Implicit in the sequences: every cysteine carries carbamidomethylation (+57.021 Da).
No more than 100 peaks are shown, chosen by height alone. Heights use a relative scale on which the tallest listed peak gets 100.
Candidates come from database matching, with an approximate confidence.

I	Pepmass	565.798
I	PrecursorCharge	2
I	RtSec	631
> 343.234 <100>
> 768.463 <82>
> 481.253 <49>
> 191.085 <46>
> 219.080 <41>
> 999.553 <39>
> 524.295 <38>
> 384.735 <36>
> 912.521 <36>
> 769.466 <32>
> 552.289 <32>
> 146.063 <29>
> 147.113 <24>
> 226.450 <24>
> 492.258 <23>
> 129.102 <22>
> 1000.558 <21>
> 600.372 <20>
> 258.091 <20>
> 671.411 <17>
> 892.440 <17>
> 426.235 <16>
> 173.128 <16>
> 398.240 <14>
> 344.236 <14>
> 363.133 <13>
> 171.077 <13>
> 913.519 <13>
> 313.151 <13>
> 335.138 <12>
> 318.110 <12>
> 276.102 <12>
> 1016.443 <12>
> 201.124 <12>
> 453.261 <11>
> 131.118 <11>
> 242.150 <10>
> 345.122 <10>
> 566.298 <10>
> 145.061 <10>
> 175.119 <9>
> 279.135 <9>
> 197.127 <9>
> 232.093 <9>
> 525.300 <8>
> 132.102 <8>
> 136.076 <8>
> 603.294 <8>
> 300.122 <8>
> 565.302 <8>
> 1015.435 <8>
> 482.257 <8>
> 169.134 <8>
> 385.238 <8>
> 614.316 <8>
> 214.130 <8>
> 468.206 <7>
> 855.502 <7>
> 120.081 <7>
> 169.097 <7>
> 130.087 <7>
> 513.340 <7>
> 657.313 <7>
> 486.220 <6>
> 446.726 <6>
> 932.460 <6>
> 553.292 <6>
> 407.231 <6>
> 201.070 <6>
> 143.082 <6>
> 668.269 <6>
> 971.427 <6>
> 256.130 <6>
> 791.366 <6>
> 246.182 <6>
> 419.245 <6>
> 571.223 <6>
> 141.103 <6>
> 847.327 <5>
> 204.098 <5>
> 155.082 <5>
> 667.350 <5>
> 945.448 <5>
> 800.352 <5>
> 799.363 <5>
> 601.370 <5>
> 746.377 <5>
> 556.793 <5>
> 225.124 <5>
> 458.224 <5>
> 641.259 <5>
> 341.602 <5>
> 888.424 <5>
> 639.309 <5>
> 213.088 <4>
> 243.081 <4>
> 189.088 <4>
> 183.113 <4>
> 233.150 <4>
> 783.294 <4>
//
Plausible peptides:
1) MSGSPASGIPVK 0.99
PTMs: none | Molecular formula: C48H83N13O16S | Cleavages seen: 10 of 11 | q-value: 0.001
Ions assigned:
ion	m/z
y1-H2O	129.102
y1-NH3	130.087
int. PA-CO	141.103
int. SG	145.061
y1	147.113
int. PA	169.097
int. PV-CO	169.134
a2	191.085
int. PV	197.127
b2-H2O	201.070
b2	219.080
int. SGS	232.093
y2	246.182
int. SPA	256.130
b3-H2O	258.091
b3	276.102
int. GSPA	313.151
a4	335.138
y3	343.234
y3+i	344.236
b4-H2O	345.122
b4	363.133
y8²⁺	384.735
y8²⁺+i	385.238
y9-H2O²⁺	419.245
int. PASGI	426.235
y5	513.340
parent-H2O²⁺	556.793
y6	600.372
y6+i	601.370
y7	671.411
y8	768.463
y8+i	769.466
y9	855.502
y10	912.521
y10+i	913.519
y11	999.553
y11+i	1000.558

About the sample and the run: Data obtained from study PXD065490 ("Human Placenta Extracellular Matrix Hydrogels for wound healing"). The sample under study is from Homo sapiens. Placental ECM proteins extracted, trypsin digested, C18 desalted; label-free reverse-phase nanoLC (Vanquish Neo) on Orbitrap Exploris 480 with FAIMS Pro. Sample details: material: decellularized placental extracellular matrix. Protease for the digest: trypsin. The instrument used was Orbitrap Exploris 480.